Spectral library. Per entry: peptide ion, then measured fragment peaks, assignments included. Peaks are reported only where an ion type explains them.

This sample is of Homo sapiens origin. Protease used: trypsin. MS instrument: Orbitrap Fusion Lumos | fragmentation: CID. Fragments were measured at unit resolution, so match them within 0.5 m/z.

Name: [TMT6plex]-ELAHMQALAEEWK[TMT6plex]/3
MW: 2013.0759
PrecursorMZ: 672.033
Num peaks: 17
376.30 18 y(1)
470.31 15 b(6)++
505.83 51 b(7)++
543.42 4 b(3)
562.50 100 y(2) or b(8)++
597.91 42 b(9)++
662.49 32 b(10)++
680.41 6 b(4)
691.52 19 y(3)
726.98 55 b(11)++
802.48 3 y(4)-H2O
811.49 5 b(5)
820.48 32 y(4)
891.55 26 y(5)
892.49 4 y(5) isotope
1004.65 8 y(6)
1075.59 5 y(7)
Estimated confidence: very high

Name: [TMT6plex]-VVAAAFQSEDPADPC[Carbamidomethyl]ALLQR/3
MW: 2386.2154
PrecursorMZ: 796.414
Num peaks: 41
303.25 11 y(2)
329.19 7 b(1)
394.98 8 b(6)++
416.30 37 y(3)
417.28 8 y(3) isotope
428.42 6 b(2)
429.45 34 y(7)++
487.10 5 y(8)++
499.36 5 b(3)
502.52 9 b(8)++
529.45 17 y(4)
530.46 7 y(4) isotope
571.03 100 y(10)++
600.51 9 y(5)
615.52 23 b(10)-H2O++
628.66 31 y(11)++
641.47 36 b(5)
642.43 18 b(5) isotope
672.86 9 b(11)++
699.66 8 b(12)-H2O++
708.69 18 b(12)++
736.75 18 y(13)++
766.23 13 b(13)++
788.49 18 b(6)
789.46 7 b(6) isotope
857.58 74 y(7)
858.55 45 y(7) isotope
916.60 30 b(7)
917.62 20 b(7) isotope
929.95 7 b(16)++
972.57 27 y(8)
973.57 19 y(8) isotope
986.96 72 b(17)++
1003.64 6 b(8)
1043.64 32 y(9)
1044.68 5 y(9) isotope
1132.74 18 b(9)
1140.66 29 y(10)
1247.72 41 b(10)
1255.60 13 y(11)
1530.87 18 b(13)
Estimated confidence: very high

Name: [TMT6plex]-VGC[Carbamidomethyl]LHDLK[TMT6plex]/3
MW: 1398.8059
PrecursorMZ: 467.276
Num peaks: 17
371.25 29 y(4)++
376.38 40 y(1)
377.40 3 y(1) isotope
398.85 43 b(5)++
447.30 11 b(6)-H2O++
456.27 100 b(6)++
461.31 34 p-H2O+++
489.41 59 y(2)
490.58 3 y(2) isotope
512.84 11 b(7)++
536.43 4 y(7)++
546.35 16 b(3)
604.46 83 y(3)
605.55 6 y(3) isotope
659.42 52 b(4)
660.44 4 b(4) isotope
741.53 8 y(4)
Estimated confidence: very high

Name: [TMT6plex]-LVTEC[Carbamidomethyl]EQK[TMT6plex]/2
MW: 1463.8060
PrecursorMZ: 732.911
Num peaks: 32
315.28 19 a(1)
343.31 49 b(1)
376.34 22 y(1)
414.37 9 a(2)
442.38 44 b(2)
486.42 5 y(2)-H2O
487.34 9 y(2)-NH3
504.42 36 y(2)
525.43 2 b(3)-H2O
543.51 18 b(3)
615.42 3 y(3)-H2O
633.42 14 y(3)
644.52 7 a(4)
672.53 38 b(4)
724.19 46 p-H2O++
776.45 3 y(4)-NH3
793.52 51 y(4)
794.48 2 y(4) isotope
804.59 4 a(5)
832.54 11 b(5)
904.55 5 y(5)-H2O
922.60 28 y(5)
933.58 7 a(6)
961.58 38 b(6)
1005.59 4 y(6)-H2O
1023.60 100 y(6)
1024.66 4 y(6) isotope
1089.64 24 b(7)
1090.63 3 b(7) isotope
1104.57 3 y(7)-H2O
1122.65 82 y(7)
1123.69 6 y(7) isotope
Estimated confidence: very high

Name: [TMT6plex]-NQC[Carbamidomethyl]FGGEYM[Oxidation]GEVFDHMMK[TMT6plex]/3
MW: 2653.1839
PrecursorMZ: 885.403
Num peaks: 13
376.35 19 y(1)
507.24 84 y(2)
569.11 22 y(7)++
638.50 100 y(3)
639.36 31 y(3) isotope
775.59 58 y(4)
779.53 26 b(4)
1022.54 61 b(7)
1037.65 72 y(6)
1074.49 32 b(16)++
1136.63 17 y(7)
1185.62 36 b(8)
1879.92 22 b(14)
Estimated confidence: very high